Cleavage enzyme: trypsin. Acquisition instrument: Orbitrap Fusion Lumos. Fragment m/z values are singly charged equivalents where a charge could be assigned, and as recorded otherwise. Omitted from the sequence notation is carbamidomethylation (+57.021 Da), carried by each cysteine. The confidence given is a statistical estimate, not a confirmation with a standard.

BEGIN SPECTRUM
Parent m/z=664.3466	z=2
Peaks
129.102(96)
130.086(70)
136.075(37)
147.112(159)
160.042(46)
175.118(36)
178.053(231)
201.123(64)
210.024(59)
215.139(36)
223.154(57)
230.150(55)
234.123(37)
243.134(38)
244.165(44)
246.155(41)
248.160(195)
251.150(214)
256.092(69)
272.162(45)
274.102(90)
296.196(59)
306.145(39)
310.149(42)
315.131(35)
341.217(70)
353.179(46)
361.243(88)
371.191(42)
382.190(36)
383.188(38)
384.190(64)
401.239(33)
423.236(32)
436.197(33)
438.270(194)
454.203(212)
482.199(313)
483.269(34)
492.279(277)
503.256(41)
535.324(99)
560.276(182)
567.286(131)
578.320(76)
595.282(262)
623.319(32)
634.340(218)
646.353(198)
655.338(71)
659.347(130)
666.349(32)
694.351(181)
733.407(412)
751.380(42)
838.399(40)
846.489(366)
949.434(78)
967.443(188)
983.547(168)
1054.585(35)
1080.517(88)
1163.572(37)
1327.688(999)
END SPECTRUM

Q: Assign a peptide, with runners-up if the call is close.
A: GDTAHIVGSELTK
Probability correct: 0.99

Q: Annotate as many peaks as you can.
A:
ion	m/z
y1-H2O	129.102
y1-NH3	130.086
y1	147.112
internal LT	215.139
internal HI-CO	223.154
y2-H2O	230.150
internal EL	243.134
y2	248.160
internal HI	251.150
b3-H2O	256.092
b3	274.102
internal TAH	310.149
y3	361.243
internal TAHI	423.236
a5	454.203
b5	482.199
y9-H2O(2+)	483.269
y9(2+)	492.279
a6	567.286
y11(2+)	578.320
b6	595.282
y6	634.340
precursor-H2O(2+)	655.338
b7	694.351
y7	733.407
b9	838.399
y8	846.489
b10-H2O	949.434
b10	967.443
y9	983.547
y10	1054.585
b12-H2O	1163.572
precursor	1327.688

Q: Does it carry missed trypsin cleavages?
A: No site was missed.

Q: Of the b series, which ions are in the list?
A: b3, b5, b6, b7, b9 and b10.